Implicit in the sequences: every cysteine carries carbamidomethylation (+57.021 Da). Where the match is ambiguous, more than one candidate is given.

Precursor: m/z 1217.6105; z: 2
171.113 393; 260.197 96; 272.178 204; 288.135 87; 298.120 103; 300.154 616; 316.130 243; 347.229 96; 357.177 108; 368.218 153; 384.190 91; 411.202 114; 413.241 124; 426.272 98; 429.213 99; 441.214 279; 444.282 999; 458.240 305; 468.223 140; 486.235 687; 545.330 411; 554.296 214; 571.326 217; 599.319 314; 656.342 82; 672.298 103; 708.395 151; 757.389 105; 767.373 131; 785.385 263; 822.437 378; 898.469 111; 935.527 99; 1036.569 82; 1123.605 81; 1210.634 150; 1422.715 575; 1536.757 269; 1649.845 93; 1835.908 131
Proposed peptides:
#1 GLEWIGEINPDSSTINYTPSLK [0.99]
Mods: none
Monoisotopic mass: 2433.2064 Da
Share of listed intensity explained: 88%
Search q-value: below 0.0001
What each peak is: b2 171.11, y2 260.20, EW-CO internal 288.14, EW-H2O internal 298.12, b3 300.15, EW internal 316.13, y3 347.23, EIN internal 357.18, LEW-H2O internal 411.20, IGEI internal 413.24, y4-H2O 426.27, LEW internal 429.21, y4 444.28, a4 458.24, b4-H2O 468.22, b4 486.24, y5 545.33, a5 571.33, b5 599.32, b6 656.34, y6 708.40, a7 757.39, b7-H2O 767.37, b7 785.39, y7 822.44, b8 898.47, y8 935.53, y9 1036.57, y10 1123.61, y11 1210.63, y13 1422.72, y14 1536.76, y15 1649.85, y17 1835.91

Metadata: Digestion protease: trypsin. MS instrument: Q Exactive HF | fragmentation: HCD.